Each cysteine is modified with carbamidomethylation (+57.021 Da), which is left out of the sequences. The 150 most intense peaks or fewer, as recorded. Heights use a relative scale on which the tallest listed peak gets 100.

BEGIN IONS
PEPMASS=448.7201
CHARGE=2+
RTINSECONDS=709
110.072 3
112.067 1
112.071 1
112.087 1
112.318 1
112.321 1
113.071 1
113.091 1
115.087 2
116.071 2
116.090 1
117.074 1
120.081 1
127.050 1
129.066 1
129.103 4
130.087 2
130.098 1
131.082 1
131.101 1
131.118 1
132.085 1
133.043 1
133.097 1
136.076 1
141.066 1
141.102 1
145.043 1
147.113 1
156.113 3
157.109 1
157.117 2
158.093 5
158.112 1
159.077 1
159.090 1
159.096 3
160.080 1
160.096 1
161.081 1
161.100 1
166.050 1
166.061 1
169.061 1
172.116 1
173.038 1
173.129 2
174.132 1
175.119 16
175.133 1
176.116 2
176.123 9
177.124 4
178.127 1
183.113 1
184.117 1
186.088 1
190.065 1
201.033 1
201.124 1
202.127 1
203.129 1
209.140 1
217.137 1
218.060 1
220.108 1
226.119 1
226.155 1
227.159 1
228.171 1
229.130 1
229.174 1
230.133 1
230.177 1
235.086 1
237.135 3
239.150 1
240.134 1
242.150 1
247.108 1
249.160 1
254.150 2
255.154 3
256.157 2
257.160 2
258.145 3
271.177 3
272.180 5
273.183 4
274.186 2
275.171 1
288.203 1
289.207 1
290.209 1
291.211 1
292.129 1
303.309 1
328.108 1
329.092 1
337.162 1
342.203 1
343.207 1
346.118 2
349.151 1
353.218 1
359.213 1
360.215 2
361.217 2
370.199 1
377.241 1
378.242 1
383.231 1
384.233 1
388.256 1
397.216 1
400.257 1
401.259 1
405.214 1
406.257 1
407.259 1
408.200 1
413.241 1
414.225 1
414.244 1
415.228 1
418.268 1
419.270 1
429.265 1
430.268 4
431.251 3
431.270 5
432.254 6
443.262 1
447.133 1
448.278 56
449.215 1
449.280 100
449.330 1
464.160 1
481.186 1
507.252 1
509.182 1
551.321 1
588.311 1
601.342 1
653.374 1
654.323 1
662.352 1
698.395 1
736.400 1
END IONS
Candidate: CGQYIQK [very likely]
Formula: C38H61N11O12S; Theoretical neutral mass: 895.4222 Da; Precursor error: +3.9 ppm; Cleavages seen: 6 of 6; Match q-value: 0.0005; Order not fixed by the main ion series: none
Annotation: y1 at 147.113 | y2 at 275.171 | y3 at 388.256 | y4 at 551.321 | y6 at 736.400 | b2 at 218.060 | b3 at 346.118 | b4 at 509.182 | y1-H2O at 129.103 | y1-NH3 at 130.087 | y2-H2O at 257.160 | y2-NH3 at 258.145 | y5-NH3 at 662.352 | b3-H2O at 328.108 | b3-NH3 at 329.092 | a1 at 133.043 | a2 at 190.065 | a4 at 481.186 | imm Y at 136.076

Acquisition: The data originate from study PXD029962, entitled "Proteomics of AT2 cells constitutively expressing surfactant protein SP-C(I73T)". Taxon: Mus musculus. Digestion: trypsin. How were the spectra acquired? On Q Exactive HF, using HCD.